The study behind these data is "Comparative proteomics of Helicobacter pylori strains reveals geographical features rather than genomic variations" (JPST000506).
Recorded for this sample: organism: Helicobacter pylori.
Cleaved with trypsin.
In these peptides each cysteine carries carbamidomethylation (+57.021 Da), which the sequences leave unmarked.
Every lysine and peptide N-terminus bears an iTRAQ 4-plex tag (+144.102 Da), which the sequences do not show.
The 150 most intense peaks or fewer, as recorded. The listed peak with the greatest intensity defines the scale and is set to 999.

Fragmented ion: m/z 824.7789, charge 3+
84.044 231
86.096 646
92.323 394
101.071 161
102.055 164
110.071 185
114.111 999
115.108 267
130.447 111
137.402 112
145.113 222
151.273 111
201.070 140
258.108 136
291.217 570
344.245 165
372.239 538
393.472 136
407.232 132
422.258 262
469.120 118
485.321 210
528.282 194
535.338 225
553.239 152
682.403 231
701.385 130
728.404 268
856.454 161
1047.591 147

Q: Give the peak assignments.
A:
E-18 immonium 84.04
L/I immonium 86.10
Q immonium 101.07
E immonium 102.06
H immonium 110.07
reporter ion 114.11
reporter ion 115.11
EQ internal 258.11
y1 291.22
a3 344.25
b3 372.24
y2 422.26
b4 485.32
y3 535.34
y4 682.40
b6 728.40
b7 856.45
y7 1047.59

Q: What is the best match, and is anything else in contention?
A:
* AGVLNEQQAQELIDHFIMK, probability 99%

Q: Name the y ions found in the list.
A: y1, y2, y3, y4 and y7.